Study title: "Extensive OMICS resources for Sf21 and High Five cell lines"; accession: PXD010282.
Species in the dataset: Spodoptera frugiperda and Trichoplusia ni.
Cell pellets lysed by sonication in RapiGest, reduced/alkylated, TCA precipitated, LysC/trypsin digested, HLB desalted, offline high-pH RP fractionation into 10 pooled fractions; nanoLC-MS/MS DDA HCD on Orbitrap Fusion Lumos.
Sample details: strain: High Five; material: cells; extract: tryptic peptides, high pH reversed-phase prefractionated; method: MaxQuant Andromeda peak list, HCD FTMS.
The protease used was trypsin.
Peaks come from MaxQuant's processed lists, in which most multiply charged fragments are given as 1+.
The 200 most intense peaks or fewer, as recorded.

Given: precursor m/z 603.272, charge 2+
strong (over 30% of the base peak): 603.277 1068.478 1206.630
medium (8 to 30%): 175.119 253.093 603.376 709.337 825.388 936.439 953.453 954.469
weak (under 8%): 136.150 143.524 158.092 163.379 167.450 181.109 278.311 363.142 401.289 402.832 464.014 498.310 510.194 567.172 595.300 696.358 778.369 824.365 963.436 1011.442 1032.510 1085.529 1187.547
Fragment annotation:
mz,ion
158.092,y1-NH3
175.119,y1
253.093,b2
363.142,b3-H2O
510.194,b4
825.388,y6
953.453,y7
1068.478,y8
Assignment: HDQEYMQVR (confidence 99%)
Modified residues: none; Calculated monoisotopic mass: 1204.5295 Da; Matched intensity: 35%; Protein match: Transmembrane emp24 domain-containing protein 2 (LOC113502958, A0A7E5WIK2); Residues: 152-160; Measured neutral mass: 1204.529 Da; Order taken from the database: Y5-V8